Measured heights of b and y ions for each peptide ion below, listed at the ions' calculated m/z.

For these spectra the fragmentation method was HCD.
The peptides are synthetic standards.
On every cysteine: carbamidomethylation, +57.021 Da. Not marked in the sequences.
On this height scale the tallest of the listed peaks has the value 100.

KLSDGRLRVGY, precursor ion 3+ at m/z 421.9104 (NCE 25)
182.081:3 y1
239.103:1 y2
242.186:1 b2
329.218:3 b3
338.171:1 y3
410.743:65 y7^2
444.245:9 b4
468.257:2 y8^2
494.272:1 y4
511.773:46 y9^2
568.315:100 y10^2
607.356:1 y5

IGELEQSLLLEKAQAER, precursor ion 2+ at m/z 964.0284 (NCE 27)
171.113:6 b2
175.119:30 y1
300.155:50 b3
304.162:8 y2
375.199:18 y3
413.239:15 b4
503.257:29 y4
542.282:13 b5
574.294:59 y5
670.341:13 b6
693.391:22 y12^2
702.389:61 y6
757.373:14 b7
757.912:20 y13^2
814.454:26 y14^2
831.432:76 y7
870.457:29 b8
878.976:10 y15^2
907.486:25 y16^2
944.516:100 y8
983.541:33 b9
1057.600:74 y9
1096.625:12 b10
1170.684:41 y10
1225.667:6 b11
1257.716:61 y11
1385.775:30 y12
1514.817:13 y13

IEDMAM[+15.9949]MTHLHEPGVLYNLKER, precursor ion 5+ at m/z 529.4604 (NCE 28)
175.119:11 y1
243.134:56 b2
304.162:7 y2
358.161:14 b3
396.896:55 y10^3
411.727:10 y6^2
432.257:16 y3
468.269:21 y7^2
523.291:26 y13^3
545.341:7 y4
546.314:11 y9^2
568.978:9 y14^3
594.840:100 y10^2
602.660:18 y15^3
646.340:36 y16^3
659.362:19 y11^2
695.352:47 y17^3
719.031:85 y18^3
822.447:13 y6
935.531:9 y7

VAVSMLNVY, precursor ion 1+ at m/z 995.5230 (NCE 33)
171.113:65 b2
182.081:9 y1
270.181:48 b3
281.150:28 y2
357.213:64 b4
488.254:70 b5
508.277:11 y4
601.338:65 b6
715.381:100 b7
814.449:68 b8

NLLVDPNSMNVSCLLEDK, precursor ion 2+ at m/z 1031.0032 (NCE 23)
147.113:3 y1
228.134:34 b2
262.140:10 y2
341.218:100 b3
391.182:16 y3
440.287:69 b4
504.266:11 y4
555.314:53 b5
617.350:5 y5
652.366:2 b6
753.850:27 y13^2
766.409:2 b7
777.381:8 y6
811.363:20 y14^2
853.441:3 b8
860.898:18 y15^2
864.413:26 y7
917.440:50 y16^2
963.482:6 y8
973.982:6 y17^2
984.482:10 b9
1077.525:17 y9
1098.525:5 b10
1197.593:12 b11
1208.565:5 y10
1284.625:2 b12
1295.597:5 y11
1506.693:62 y13
1557.740:3 b14
1621.720:50 y14
1720.788:12 y15